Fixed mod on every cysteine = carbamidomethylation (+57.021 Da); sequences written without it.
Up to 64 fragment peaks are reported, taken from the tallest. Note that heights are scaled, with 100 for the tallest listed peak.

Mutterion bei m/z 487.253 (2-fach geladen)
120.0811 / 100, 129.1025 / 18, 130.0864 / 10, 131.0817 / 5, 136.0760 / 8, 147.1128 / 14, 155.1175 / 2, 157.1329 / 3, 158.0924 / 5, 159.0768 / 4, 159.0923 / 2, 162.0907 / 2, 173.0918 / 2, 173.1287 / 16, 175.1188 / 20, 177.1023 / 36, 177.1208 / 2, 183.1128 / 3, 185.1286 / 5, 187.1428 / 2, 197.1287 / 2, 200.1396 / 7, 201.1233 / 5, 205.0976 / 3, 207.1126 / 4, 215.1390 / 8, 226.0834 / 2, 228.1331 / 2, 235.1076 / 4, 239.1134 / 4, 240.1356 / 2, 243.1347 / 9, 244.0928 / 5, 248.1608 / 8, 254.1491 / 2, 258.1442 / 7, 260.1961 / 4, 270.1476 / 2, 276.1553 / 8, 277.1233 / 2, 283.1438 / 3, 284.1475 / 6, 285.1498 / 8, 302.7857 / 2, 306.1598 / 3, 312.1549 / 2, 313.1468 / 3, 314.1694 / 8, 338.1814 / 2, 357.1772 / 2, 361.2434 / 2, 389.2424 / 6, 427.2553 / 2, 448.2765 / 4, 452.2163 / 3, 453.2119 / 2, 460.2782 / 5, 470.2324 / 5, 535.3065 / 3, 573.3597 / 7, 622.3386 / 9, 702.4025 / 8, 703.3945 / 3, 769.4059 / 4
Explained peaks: 147.1128 y1 +K, 248.1608 y2 +T, 361.2434 y3 +L, 448.2765 y4 +S, 535.3065 y5 +S, 622.3386 y6 +S, 769.4059 y7 +F, 205.0976 b2 +GF, 129.1025 y1-H2O, 130.0864 y1-NH3, 177.1023 a2, 173.1287 int SL-CO, 183.1128 int SL-H2O, 187.1428 int LT-CO, 197.1287 int LT-H2O, 201.1233 int SL, 207.1126 int FS-CO, 215.1390 int LT, 235.1076 int FS, 120.0811 imm F
Putative IDs:
- GFFSSSLTK, probability 0.99
Intensity explained: 56%
Bond coverage: 7 of 8
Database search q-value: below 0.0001
Protein: Succinate dehydrogenase hydrophobic membrane anchor subunit (sdhD, B4ESQ6)
Protein positions: 49-57

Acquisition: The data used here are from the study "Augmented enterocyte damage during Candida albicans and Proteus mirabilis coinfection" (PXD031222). Species in the dataset: Candida albicans and Proteus mirabilis HI4320. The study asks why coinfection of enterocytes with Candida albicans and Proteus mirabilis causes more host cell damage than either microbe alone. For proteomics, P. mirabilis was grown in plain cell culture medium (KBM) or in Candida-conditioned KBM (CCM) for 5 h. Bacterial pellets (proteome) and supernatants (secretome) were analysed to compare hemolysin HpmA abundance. Conditions of this sample: strain: HI4320; medium: KBM cell culture medium; treatment: none (unconditioned medium); time: 5 h. The digest was prepared with trypsin. MS/MS acquired on Q Exactive HF.